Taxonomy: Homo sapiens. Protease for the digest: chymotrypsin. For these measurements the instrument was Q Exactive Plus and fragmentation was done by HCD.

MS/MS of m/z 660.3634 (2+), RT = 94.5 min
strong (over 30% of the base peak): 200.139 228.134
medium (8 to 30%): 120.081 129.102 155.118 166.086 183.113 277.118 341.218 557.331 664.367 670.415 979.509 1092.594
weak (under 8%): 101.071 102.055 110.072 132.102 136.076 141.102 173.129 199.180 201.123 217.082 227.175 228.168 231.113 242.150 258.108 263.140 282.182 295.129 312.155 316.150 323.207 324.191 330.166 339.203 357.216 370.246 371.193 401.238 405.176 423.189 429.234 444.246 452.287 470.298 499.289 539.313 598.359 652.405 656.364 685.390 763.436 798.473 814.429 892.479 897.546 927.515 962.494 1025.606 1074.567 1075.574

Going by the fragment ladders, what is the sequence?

The precursor m/z of 660.3634 at charge 2+ translates to a neutral mass of 1318.712 Da.

y ions, from the C-terminus, starting at water plus a proton (19.018):
y1 166.086: +147.068 = F
y2 295.129: +129.043 = E
y3 423.189: +128.060 = Q
y5 664.367: +241.178 = a gap, perhaps K + L/I
y6 763.436: +99.069 = V
y7 892.479: +129.043 = E
y8 979.509: +87.030 = S
y9 1092.594: +113.085 = L/I
Whole peptide (MH+) minus the last y ion: 227.13 = a gap, perhaps A + R, or L/I + N, or Q + V

The b series is read from the N-terminus and starts from a proton (1.007):
b2 228.134: +227.127 = a gap, perhaps A + R, or L/I + N, or Q + V
b3 341.218: +113.084 = L/I
b 656.364: +315.146 = an open gap
b 897.546: +241.182 = a gap, perhaps K + L/I
b 1025.606: +128.060 = Q
From the last b ion to the whole peptide (MH+ - H2O): 276.10 = a gap, perhaps E + F

Together the steps give (227.127 Da)LSEV(241.182 Da)QEF, with each open stretch written as its mass. L = Leu or Ile.

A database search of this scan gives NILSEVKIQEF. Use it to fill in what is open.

NI accounts for the 227.127 gap (calc. 227.127).
KI accounts for the 241.182 gap (calc. 241.179).
Total: 1318.713 Da calculated, 1318.712 Da from the precursor.

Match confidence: confident, 99%
Peak assignments: 101.071 imm. Q | 102.055 imm. E | 120.081 imm. F | 166.086 y1 | 173.129 int. LS-CO | 183.113 int. LS-H2O | 199.180 int. IL-CO | 200.139 a2 | 201.123 int. LS | 217.082 int. SE | 227.175 int. IL | 228.134 b2 | 242.150 int. IQ | 258.108 int. QE | 277.118 y2-H2O | 295.129 y2 | 312.155 int. LSE-H2O | 316.150 int. SEV | 323.207 b3-H2O | 324.191 b3-NH3 | 330.166 int. LSE | 339.203 int. EVK-H2O | 341.218 b3 | 357.216 int. EVK | 370.246 int. KIQ | 371.193 int. IQE | 405.176 y3-H2O | 423.189 y3 | 429.234 int. LSEV | 444.246 int. SEVK | 470.298 int. EVKI | 499.289 int. KIQE | 656.364 b6 | 664.367 y5 | 763.436 y6 | 892.479 y7 | 897.546 b8 | 979.509 y8 | 1025.606 b9 | 1075.574 y9-NH3 | 1092.594 y9